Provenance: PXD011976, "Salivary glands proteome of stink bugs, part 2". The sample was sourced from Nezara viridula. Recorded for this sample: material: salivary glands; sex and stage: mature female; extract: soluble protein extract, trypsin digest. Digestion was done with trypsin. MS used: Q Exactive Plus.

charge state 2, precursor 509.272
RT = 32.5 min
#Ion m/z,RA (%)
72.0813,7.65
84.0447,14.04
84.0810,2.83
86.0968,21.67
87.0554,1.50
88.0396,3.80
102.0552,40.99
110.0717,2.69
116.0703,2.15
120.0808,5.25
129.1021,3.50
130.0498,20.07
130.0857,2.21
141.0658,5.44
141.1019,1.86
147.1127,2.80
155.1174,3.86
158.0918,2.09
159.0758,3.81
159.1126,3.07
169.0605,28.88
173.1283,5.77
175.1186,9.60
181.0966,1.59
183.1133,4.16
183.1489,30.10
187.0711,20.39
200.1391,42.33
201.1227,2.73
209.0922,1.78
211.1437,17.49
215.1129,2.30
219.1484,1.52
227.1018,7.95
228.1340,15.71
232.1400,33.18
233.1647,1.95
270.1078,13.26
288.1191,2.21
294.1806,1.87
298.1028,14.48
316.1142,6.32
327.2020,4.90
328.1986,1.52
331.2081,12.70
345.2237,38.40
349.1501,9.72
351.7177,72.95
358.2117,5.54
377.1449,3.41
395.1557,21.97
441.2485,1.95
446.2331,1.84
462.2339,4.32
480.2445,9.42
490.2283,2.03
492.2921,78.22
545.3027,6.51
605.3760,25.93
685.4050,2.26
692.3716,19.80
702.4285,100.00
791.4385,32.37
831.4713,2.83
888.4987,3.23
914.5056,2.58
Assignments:
m/z 175.1186: y1+ +R
m/z 232.1400: y2+ +G
m/z 345.2237: y3+ +L
m/z 492.2921: y4+ +F
m/z 605.3760: y5+ +L
m/z 702.4285: y6+ +P
m/z 351.7177: y6++
m/z 831.4713: y7+ +E
m/z 888.4987: y8+ +G
m/z 187.0711: b2+ +EG
m/z 316.1142: b3+ +E
m/z 158.0918: y1-NH3+
m/z 215.1129: y2-NH3+
m/z 328.1986: y3-NH3+
m/z 685.4050: y6-NH3+
m/z 169.0605: b2-H2O+
m/z 298.1028: b3-H2O+
m/z 395.1557: b4-H2O+
m/z 102.0552: a1+
m/z 159.0758: a2+
m/z 288.1191: a3+
m/z 183.1489: int(PL-CO)
m/z 209.0922: int(EP-H2O)
m/z 211.1437: int(PL)
m/z 227.1018: int(EP)
m/z 358.2117: int(PLF)
m/z 84.0447: immonium E-H2O
m/z 86.0968: immonium L/I
m/z 120.0808: immonium F
Proposed peptides:
1) EGEPLFLGR	99%
Chemical formula: C46H72N12O14 | Theoretical neutral mass: 1016.5291 Da | Matched intensity: 70% | Bond coverage: 8 of 8 | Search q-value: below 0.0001 | Taxon: Nezara viridula
Further peaks fit a co-eluting peptide: NIVFVDGVR (2+), giving b2+ 228.1340, b3+ 327.2020, y3+ 331.2081, y4+ 446.2331, y5+ 545.3027, y6+ 692.3716, y7+ 791.4385